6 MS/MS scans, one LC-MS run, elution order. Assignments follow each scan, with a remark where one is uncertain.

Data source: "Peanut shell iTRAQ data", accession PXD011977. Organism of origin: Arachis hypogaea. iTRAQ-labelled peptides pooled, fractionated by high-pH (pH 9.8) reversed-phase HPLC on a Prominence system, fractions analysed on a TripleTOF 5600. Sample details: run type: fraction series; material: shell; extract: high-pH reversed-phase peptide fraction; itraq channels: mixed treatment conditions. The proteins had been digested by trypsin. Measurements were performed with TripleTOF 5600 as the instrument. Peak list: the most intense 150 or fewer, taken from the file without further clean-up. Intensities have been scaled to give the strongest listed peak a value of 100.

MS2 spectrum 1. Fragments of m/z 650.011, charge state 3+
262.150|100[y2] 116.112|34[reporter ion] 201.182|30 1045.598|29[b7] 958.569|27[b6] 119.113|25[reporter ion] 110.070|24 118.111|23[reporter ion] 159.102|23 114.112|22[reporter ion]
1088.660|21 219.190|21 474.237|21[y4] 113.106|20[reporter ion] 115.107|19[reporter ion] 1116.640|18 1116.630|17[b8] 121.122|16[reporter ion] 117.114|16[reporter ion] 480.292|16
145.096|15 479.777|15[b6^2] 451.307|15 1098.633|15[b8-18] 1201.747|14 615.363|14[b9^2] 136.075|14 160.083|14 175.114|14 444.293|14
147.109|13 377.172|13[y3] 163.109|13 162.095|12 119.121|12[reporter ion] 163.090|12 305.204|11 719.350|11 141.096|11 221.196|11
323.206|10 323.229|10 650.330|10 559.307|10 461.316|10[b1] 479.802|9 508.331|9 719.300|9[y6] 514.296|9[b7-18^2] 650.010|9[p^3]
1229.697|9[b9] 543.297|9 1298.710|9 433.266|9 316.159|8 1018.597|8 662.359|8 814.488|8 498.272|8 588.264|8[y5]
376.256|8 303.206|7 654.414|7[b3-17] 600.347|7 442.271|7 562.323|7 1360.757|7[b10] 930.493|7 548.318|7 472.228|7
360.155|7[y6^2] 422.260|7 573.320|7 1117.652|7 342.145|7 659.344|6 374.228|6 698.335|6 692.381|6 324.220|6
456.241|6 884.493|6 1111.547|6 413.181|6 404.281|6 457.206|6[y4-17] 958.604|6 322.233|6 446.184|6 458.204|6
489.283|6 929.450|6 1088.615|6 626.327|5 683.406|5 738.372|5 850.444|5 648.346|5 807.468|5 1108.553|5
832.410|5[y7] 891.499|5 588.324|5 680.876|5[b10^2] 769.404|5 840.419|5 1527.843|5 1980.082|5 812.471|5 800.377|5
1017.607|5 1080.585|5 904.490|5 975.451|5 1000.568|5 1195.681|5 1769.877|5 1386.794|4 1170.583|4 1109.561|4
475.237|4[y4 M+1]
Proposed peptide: [iTRAQ8plex]-RPITADSALMNPN[Deamidated]SR
Confidence: near certain, 99%
Lower-ranked matches: none
Chemical formula: C74[13C]7H138N25[15N]O27S; Monoisotopic mass: 1947.0151 Da

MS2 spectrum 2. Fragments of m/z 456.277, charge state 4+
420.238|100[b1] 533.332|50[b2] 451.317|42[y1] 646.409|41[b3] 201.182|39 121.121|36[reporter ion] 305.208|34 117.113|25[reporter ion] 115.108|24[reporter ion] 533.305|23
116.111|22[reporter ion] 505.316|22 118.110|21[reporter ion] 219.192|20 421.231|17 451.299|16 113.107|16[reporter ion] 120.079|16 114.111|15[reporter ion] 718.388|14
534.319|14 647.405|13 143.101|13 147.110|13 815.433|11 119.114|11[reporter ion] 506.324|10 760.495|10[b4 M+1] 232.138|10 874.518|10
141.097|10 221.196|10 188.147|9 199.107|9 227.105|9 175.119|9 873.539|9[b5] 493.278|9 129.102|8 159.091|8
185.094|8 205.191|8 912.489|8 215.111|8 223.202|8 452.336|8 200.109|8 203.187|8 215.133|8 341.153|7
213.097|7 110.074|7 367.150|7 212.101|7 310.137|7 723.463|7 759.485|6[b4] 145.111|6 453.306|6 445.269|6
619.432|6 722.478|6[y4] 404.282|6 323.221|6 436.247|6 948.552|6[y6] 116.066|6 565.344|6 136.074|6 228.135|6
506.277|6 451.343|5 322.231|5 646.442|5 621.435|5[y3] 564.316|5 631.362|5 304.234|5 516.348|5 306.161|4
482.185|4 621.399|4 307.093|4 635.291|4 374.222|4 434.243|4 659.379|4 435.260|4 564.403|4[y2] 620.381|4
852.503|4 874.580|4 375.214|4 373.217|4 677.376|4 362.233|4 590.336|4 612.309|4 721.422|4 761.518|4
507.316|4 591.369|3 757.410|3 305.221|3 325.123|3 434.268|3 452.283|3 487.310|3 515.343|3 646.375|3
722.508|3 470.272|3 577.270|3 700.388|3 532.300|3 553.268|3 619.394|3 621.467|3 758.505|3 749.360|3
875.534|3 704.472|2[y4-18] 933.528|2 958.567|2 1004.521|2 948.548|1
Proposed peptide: [iTRAQ8plex]-DLIINPETGLK[iTRAQ8plex] selected as M+1
Confidence: very likely, 90%
Lower-ranked matches: [iTRAQ8plex]-DLIIN[Deamidated]PETGLK[iTRAQ8plex] (long shot, 10%)
Either deamidation, or the instrument picked a heavier isotope.
Chemical formula: C68[13C]14H141N19[15N]2O24; Monoisotopic mass: 1820.0869 Da

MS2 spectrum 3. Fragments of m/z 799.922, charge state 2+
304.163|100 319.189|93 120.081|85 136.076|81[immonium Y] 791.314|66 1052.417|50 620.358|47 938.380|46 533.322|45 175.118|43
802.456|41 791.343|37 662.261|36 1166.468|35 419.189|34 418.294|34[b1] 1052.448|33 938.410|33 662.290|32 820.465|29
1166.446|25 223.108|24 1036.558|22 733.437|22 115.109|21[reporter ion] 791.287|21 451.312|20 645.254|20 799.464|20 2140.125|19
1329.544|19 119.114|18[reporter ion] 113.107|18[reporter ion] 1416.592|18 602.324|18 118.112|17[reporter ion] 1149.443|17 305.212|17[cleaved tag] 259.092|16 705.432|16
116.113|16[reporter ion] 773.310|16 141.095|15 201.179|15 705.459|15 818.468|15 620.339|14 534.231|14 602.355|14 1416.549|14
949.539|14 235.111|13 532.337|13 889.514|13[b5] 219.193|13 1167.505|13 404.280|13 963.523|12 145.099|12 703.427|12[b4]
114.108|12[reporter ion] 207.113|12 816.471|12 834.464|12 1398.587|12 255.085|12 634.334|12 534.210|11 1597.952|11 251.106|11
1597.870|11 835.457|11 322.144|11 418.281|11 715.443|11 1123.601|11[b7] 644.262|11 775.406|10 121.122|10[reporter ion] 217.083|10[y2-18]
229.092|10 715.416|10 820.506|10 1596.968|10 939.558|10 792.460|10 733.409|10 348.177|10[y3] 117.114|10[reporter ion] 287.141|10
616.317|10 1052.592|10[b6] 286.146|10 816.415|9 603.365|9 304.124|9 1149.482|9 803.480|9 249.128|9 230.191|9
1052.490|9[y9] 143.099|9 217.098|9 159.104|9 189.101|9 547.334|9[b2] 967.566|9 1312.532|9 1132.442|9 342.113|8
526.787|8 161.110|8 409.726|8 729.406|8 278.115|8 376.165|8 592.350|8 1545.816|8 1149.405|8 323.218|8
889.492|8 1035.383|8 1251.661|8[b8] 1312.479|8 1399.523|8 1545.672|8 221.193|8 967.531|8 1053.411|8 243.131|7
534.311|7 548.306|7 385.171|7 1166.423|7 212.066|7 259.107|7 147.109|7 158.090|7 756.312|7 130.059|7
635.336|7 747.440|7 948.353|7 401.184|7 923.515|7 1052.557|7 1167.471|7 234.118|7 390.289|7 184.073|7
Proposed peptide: [iTRAQ8plex]-IQ[Deamidated]GVWYAQLES
Confidence: toss-up, 60%
Lower-ranked matches: anything else (toss-up, 40%)

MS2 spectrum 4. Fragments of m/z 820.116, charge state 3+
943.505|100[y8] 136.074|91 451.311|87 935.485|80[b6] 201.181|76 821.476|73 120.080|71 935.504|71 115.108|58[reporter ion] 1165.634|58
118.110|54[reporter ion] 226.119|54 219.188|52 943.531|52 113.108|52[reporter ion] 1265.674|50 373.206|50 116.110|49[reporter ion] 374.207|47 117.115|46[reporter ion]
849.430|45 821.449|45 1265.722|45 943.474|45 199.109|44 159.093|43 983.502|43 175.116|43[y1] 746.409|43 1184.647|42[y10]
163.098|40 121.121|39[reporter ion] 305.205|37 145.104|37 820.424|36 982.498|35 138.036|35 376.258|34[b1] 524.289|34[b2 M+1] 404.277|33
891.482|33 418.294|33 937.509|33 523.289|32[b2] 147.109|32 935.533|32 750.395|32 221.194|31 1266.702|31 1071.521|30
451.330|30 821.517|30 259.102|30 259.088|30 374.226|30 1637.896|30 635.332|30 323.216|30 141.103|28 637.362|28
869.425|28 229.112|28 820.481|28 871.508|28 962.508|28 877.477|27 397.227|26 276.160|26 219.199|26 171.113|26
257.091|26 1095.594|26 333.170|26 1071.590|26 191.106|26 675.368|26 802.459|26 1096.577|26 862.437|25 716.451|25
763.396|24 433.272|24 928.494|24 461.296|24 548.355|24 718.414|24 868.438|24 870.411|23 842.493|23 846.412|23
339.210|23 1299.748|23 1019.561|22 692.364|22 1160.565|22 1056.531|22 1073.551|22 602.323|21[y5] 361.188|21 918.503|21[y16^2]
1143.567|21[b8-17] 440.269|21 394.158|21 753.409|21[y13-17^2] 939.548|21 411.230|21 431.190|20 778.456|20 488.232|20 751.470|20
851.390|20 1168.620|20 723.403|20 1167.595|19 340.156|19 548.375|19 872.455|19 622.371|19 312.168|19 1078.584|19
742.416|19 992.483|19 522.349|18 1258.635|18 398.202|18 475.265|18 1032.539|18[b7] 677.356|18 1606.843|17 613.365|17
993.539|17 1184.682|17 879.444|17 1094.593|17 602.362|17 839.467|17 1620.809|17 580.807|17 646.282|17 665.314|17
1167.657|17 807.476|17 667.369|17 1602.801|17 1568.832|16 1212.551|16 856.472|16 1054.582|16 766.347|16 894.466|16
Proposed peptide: [iTRAQ8plex]-AM[Oxidation]VQANPQILQPMLQELGR selected as M+1
Confidence: long shot, 35%
Lower-ranked matches: anything else (likely, 65%)

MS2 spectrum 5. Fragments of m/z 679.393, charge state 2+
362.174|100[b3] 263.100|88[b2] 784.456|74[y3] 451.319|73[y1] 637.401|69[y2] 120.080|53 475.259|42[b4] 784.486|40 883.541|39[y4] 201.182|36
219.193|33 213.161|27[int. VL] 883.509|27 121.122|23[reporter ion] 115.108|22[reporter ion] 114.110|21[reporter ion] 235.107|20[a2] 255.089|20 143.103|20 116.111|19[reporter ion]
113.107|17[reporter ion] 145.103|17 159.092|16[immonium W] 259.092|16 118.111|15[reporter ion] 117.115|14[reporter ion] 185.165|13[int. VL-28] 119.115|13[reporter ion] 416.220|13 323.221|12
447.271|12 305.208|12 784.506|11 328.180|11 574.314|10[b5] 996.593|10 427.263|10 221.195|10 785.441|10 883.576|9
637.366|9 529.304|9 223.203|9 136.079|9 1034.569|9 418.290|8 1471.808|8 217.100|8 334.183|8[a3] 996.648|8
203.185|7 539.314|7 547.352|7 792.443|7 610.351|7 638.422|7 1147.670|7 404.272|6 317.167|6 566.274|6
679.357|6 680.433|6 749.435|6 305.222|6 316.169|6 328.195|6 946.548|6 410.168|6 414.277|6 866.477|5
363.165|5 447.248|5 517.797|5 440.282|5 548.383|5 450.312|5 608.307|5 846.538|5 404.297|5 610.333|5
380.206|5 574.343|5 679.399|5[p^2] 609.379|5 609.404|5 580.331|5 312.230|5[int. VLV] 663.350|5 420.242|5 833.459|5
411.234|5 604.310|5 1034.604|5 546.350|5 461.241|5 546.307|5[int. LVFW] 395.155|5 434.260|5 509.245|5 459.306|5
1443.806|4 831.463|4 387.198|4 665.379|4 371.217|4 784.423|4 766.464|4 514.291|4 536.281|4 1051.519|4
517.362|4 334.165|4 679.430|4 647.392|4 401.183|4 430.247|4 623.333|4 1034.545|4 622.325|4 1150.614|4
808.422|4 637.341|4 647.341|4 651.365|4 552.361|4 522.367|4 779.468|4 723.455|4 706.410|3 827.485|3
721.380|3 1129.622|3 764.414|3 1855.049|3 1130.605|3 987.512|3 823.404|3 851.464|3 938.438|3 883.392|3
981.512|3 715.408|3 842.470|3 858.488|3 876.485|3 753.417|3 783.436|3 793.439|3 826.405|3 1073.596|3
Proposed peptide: FDVLVFWK[iTRAQ8plex]
Confidence: near certain, 98%
Lower-ranked matches: none
Chemical formula: C62[13C]7H100N13[15N]O14; Monoisotopic mass: 1356.7749 Da

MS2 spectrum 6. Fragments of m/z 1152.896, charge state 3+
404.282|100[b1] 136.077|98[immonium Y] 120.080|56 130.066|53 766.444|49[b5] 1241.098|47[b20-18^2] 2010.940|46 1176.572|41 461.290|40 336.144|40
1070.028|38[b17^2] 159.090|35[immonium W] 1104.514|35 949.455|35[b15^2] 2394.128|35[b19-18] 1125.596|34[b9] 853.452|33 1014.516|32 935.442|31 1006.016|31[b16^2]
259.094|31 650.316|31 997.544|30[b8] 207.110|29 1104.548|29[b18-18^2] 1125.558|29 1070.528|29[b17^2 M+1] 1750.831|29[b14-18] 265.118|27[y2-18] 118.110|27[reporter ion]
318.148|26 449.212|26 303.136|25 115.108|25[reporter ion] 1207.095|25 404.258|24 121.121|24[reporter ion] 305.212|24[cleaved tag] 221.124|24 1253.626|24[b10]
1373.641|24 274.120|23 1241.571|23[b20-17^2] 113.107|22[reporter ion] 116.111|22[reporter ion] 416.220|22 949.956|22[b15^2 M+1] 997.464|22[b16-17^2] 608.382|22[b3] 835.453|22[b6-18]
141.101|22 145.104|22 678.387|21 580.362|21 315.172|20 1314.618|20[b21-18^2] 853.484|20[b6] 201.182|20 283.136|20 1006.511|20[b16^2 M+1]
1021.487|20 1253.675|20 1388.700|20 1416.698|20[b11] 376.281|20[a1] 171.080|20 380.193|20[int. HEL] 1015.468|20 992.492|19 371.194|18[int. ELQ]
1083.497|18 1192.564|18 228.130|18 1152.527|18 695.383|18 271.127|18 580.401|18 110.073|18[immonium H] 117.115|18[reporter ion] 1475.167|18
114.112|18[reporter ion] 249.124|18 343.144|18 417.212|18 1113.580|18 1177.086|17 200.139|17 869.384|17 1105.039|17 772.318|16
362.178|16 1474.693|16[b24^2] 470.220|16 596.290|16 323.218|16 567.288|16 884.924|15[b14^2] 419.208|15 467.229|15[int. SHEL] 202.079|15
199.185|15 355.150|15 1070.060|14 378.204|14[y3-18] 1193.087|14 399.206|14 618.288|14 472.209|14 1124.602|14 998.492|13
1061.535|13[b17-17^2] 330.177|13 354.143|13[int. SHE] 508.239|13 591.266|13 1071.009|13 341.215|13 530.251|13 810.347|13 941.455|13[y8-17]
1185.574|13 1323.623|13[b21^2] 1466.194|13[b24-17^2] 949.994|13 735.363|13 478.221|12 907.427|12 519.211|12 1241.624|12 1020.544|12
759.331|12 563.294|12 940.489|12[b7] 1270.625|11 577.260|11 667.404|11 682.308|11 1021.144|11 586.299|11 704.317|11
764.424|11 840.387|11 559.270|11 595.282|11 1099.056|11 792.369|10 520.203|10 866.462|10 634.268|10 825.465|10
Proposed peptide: [iTRAQ8plex]-VGFSASSGQQYQSHELQSWSFTSNLLYT
Confidence: very likely, 90%
Lower-ranked matches: none
Chemical formula: C148[13C]7H226N39[15N]O50; Monoisotopic mass: 3455.6577 Da; Protein match: Legume lectin domain-containing protein (Ahy_A09g041438, A0A445BCR7); Peptide ends: one end was not made by the enzyme